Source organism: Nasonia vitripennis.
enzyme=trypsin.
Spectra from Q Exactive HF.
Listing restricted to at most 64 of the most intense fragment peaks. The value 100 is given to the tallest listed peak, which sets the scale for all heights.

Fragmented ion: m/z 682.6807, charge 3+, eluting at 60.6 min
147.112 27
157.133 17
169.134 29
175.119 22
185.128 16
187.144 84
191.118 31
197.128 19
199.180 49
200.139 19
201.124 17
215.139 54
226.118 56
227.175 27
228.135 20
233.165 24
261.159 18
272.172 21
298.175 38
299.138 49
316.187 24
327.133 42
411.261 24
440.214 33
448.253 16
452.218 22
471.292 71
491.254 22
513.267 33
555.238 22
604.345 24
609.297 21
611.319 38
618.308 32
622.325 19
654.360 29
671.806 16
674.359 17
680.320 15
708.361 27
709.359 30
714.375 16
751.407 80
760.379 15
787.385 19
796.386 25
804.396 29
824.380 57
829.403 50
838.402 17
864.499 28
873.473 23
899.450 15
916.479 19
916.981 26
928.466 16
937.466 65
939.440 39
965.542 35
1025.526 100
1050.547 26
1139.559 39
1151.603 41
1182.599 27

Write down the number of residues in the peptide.
Residue count: 17.

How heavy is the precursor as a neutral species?
It is 2045.020 Da, since (m/z − 1.00728) × 3 gives that value.

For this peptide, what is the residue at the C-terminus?
Lysine (K).

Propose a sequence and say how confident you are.
YYIINEPQPVDQDPVQK 0.99

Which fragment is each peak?
147.112 = y1; 299.138 = a2; 327.133 = b2; 440.214 = b3; 471.292 = y4; 513.267 = y9^2; 555.238 = PVDQD internal; 714.375 = y6; 796.386 = b6; 829.403 = y7; 928.466 = y8; 1025.526 = y9
Likely interfering peptide: TLTIIDSGIGM[Oxidation]TK/2 at m/z 683.37, with 215.139 = b2; 316.187 = b3; 452.218 = y4; 622.325 = y6; 824.380 = y8; 937.466 = y9; 1050.547 = y10